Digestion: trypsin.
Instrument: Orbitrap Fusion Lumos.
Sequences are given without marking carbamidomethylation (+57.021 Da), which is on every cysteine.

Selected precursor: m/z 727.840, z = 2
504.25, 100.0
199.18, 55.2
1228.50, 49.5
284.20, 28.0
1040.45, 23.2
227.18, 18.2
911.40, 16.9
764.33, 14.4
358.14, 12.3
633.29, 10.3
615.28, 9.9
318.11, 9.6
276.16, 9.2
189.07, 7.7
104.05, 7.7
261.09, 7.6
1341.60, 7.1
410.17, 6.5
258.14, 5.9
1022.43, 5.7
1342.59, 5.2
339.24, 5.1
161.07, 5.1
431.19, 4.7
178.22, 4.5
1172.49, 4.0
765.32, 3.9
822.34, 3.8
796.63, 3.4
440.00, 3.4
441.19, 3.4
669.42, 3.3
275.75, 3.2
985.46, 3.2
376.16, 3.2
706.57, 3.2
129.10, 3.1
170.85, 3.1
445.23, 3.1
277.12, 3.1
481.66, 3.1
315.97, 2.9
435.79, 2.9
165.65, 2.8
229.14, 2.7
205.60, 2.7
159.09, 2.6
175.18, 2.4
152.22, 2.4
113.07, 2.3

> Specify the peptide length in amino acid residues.
The peptide has 12 residues.

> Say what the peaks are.
276.16 -> y2 +EK | 504.25 -> y4 +PM | 633.29 -> y5 +E | 764.33 -> y6 +M | 911.40 -> y7 +F | 1040.45 -> y8 +E | 1228.50 -> y10 +GM | 1341.60 -> y11 +L | 227.18 -> b2 +IL | 284.20 -> b3 +G | 129.10 -> y1-18 | 258.14 -> y2-18 | 615.28 -> y5-18 | 1022.43 -> y8-18 | 199.18 -> a2 | 161.07 -> int GM-28 | 189.07 -> int GM | 261.09 -> int ME | 277.12 -> int EF | 318.11 -> int GME | 358.14 -> int MEP | 431.19 -> int LGME | 104.05 -> immonium M

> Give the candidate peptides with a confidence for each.
- ILGMEFMEPMEK 99%